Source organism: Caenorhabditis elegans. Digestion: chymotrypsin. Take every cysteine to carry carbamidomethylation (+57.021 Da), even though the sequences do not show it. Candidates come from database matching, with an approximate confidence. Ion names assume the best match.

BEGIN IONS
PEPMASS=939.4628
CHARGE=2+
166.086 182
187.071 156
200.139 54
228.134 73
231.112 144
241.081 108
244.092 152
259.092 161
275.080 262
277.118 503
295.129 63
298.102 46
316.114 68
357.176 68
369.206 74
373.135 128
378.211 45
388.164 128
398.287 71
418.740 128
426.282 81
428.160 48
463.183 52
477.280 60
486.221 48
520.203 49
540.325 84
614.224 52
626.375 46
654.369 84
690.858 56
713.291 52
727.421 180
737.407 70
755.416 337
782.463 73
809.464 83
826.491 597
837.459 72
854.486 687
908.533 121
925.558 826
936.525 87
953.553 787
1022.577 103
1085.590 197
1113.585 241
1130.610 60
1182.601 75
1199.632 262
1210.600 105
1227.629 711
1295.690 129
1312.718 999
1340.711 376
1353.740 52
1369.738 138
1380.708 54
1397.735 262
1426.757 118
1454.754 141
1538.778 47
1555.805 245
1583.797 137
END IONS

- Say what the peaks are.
  m/z 166.086: y1
m/z 187.071: internal GE
m/z 200.139: internal NL-CO
m/z 228.134: internal NL
m/z 241.081: internal EE-H2O
m/z 244.092: internal GGE
m/z 259.092: internal EE
m/z 275.080: internal CN
m/z 277.118: y2-H2O
m/z 295.129: y2
m/z 298.102: internal GEE-H2O
m/z 316.114: internal GEE
m/z 357.176: internal LGGE
m/z 373.135: internal GGEE
m/z 388.164: internal CNL
m/z 398.287: a4
m/z 418.740: b8-H2O(2+)
m/z 426.282: b4
m/z 463.183: y4-H2O
m/z 477.280: b9(2+)
m/z 520.203: y5-H2O
m/z 540.325: b5
m/z 626.375: a6
m/z 654.369: b6
m/z 690.858: b13-NH3(2+)
m/z 727.421: a7
m/z 737.407: b7-H2O
m/z 755.416: b7
m/z 826.491: a8
m/z 837.459: b8-NH3
m/z 854.486: b8
m/z 925.558: a9
m/z 936.525: b9-NH3
m/z 953.553: b9
m/z 1085.590: a10
m/z 1113.585: b10
m/z 1199.632: a11
m/z 1210.600: b11-NH3
m/z 1227.629: b11
m/z 1312.718: a12
m/z 1340.711: b12
m/z 1369.738: a13
m/z 1380.708: b13-NH3
m/z 1397.735: b13
m/z 1426.757: a14
m/z 1454.754: b14
m/z 1555.805: a15
m/z 1583.797: b15

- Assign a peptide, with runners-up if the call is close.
  RLGVNNTVVCNLGGEEF
P(correct): 0.99
Other contenders: none in contention

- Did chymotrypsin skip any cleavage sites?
  Yes: after L2 and L12 (2 in all).

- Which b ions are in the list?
  b4, b5, b6, b7, b8, b9, b10, b11, b12, b13, b14 and b15.

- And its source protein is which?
  26S rRNA (cytosine-C(5))-methyltransferase nsun-1 (nsun-1, Q9TYV5), residues 352 to 368.